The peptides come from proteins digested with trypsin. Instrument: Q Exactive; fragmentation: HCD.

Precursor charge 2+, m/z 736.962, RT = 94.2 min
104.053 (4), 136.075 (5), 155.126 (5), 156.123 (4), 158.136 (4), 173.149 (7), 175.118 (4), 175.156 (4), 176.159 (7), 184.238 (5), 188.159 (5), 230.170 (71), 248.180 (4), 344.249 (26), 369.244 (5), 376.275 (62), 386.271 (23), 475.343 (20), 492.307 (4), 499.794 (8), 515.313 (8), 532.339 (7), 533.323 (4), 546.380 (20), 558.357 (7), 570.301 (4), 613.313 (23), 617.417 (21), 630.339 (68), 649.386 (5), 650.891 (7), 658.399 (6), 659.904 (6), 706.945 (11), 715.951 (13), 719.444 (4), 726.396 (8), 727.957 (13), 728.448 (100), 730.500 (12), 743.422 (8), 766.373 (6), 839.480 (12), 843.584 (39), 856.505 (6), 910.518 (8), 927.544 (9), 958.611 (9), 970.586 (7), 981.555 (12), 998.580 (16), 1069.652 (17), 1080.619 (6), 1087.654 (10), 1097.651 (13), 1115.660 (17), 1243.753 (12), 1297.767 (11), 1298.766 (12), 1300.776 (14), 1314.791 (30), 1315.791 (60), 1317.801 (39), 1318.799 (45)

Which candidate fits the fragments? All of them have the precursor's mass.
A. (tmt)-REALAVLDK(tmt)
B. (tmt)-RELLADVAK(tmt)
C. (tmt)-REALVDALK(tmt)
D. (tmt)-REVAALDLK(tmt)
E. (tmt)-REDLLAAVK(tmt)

Result: E, (tmt)-REDLLAAVK(tmt). Count the b and y ions that match: 6 for A, 8 for B, 6 for C, 6 for D and 17 for E.

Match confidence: 99%
Annotated peaks:
| m/z | ion |
|---|---|
| 376.275 | y1 +K(tmt) |
| 475.343 | y2 +V |
| 546.380 | y3 +A |
| 617.417 | y4 +A |
| 730.500 | y5 +L |
| 843.584 | y6 +L |
| 958.611 | y7 +D |
| 1087.654 | y8 +E |
| 386.271 | b1 +(tmt)-R |
| 515.313 | b2 +E |
| 630.339 | b3 +D |
| 743.422 | b4 +L |
| 856.505 | b5 +L |
| 927.544 | b6 +A |
| 998.580 | b7 +A |
| 499.794 | b7^2+ |
| 1097.651 | b8 +V |
| 1069.652 | y8-H2O |
| 613.313 | b3-NH3 |
| 726.396 | b4-NH3 |
| 839.480 | b5-NH3 |
| 910.518 | b6-NH3 |
| 981.555 | b7-NH3 |
| 1080.619 | b8-NH3 |
| 970.586 | a7 |
| 727.957 | p-H2O^2+ |
| 728.448 | p-NH3^2+ |
| 230.170 | tag ion |